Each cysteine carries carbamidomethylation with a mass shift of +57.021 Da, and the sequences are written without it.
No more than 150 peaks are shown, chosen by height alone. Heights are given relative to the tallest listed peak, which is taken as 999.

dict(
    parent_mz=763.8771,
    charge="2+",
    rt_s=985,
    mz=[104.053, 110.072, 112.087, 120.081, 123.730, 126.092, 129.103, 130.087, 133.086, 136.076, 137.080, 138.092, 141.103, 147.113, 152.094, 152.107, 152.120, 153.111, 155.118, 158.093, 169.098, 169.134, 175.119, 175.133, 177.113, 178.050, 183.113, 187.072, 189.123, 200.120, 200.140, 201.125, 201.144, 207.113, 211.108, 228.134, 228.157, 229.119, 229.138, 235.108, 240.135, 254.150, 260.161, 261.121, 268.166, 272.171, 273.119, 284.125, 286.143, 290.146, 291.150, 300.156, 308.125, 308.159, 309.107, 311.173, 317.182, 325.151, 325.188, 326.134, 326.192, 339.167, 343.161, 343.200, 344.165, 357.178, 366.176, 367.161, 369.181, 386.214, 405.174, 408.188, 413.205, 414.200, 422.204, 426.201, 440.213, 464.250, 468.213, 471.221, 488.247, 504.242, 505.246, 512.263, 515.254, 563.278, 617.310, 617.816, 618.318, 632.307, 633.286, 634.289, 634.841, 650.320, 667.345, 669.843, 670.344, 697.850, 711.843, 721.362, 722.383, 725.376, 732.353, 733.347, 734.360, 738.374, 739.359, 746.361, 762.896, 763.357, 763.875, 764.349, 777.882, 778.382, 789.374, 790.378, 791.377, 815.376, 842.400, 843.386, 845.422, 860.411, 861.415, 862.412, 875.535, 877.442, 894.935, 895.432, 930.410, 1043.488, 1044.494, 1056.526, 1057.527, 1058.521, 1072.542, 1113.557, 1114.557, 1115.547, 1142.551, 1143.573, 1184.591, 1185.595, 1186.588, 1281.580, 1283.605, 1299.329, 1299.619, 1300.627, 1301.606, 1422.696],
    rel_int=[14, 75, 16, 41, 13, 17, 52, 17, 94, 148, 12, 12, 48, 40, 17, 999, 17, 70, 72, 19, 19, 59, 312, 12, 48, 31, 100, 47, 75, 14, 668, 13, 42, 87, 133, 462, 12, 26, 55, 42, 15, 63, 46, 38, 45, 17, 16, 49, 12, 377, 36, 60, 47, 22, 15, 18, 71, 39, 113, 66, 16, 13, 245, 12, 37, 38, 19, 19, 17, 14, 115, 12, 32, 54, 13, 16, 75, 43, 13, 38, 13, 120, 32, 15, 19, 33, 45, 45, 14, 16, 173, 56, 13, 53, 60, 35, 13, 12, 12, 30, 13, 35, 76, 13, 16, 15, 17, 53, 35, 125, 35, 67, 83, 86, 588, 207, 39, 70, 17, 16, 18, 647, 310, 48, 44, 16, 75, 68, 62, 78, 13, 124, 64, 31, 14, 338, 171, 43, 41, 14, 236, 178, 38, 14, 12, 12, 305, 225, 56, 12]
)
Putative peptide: NLDAGK[Crotonyl]AGVEVDDR, confident, 99%
Modifications: crotonylation on K6 | Formula: C63H103N19O25 | Theoretical neutral mass: 1525.7373 Da | Bonds covered: 12 of 13 | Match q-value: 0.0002 | From protein: Dihydrolipoyl dehydrogenase (lpdA, P0A9P2) | Position in protein: 279-292 | Observed mass: 1525.740 Da | Stretches of unproven order: N1-L2
Explained peaks: [(112.09, "Imm-R-NH3"), (158.09, "y1-NH3"), (175.12, "y1"), (187.07, "internal DA"), (200.14, "a2"), (201.13, "internal LD-CO"), (201.14, "a2 13C"), (211.11, "b2-NH3"), (228.13, "b2"), (229.12, "internal LD"), (229.14, "b2 13C"), (254.15, "internal GK[Crotonyl]"), (268.17, "internal K[Crotonyl]A"), (273.12, "y2-NH3"), (286.14, "internal GVE"), (290.15, "y2"), (291.15, "y2 13C"), (300.16, "internal LDA"), (325.15, "b3-H2O"), (325.19, "internal AGK[Crotonyl]"), (326.13, "b3-NH3"), (326.19, "internal AGK[Crotonyl] 13C"), (343.16, "b3"), (344.17, "b3 13C"), (357.18, "internal LDAG"), (405.17, "y3"), (414.20, "b4"), (440.21, "internal DAGK[Crotonyl]"), (471.22, "b5"), (504.24, "y4"), (505.25, "y4 13C"), (512.26, "b10++"), (633.29, "y5"), (634.29, "y5 13C"), (650.32, "y12++"), (667.35, "b6"), (697.85, "y13-H2O++"), (732.35, "y6"), (738.37, "b7"), (763.88, "p++"), (789.37, "y7"), (790.38, "y7 13C"), (791.38, "y7 13C2"), (842.40, "y8-H2O"), (843.39, "y8-NH3"), (860.41, "y8"), (861.42, "y8 13C"), (862.41, "y8 13C2"), (877.44, "b9-NH3"), (1056.53, "y9"), (1057.53, "y9 13C"), (1058.52, "y9 13C2"), (1113.56, "y10"), (1114.56, "y10 13C"), (1184.59, "y11"), (1185.60, "y11 13C"), (1299.62, "y12"), (1300.63, "y12 13C")]

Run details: Organism(s): Escherichia coli. The digesting enzyme was trypsin. The instrument was Q Exactive, and the fragmentation method was HCD.